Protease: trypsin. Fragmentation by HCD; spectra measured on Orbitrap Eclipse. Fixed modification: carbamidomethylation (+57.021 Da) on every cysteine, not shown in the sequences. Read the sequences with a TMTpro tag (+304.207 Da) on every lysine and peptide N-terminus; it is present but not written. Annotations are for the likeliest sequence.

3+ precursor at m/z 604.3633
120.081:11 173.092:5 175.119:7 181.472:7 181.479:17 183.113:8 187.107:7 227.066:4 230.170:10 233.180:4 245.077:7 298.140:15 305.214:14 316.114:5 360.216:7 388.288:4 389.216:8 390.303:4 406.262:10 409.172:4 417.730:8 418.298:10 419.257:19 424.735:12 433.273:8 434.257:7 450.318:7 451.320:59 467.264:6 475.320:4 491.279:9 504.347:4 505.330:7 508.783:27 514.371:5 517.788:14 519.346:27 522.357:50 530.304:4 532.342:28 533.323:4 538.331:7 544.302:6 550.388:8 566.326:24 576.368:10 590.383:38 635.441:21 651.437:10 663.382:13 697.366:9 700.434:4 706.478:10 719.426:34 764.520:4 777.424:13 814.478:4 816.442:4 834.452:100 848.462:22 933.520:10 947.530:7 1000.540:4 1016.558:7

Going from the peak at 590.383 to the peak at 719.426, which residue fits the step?
Measured gap 129.043 versus residue mass 129.043: a match to glutamate (E).

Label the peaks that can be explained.
451.320 y1, 522.357 y2, 635.441 y3, 706.478 y4, 406.262 b1, 519.346 b2, 590.383 b3, 719.426 b4, 834.452 b5, 933.520 b6, 504.347 y2-H2O, 505.330 y2-NH3, 816.442 b5-H2O, 1016.558 b7-H2O, 173.092 internal-TA, 227.066 internal-ED-H2O, 245.077 internal-ED, 316.114 internal-AED, 305.214 tag ion

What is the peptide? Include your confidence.
- TLAEDVTAALAK (confident, 99%)

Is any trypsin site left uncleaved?
There are none.

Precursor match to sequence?
The theoretical m/z is 604.3638, which gives an error of -0.9 ppm.

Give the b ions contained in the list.
b1, b2, b3, b4, b5 and b6.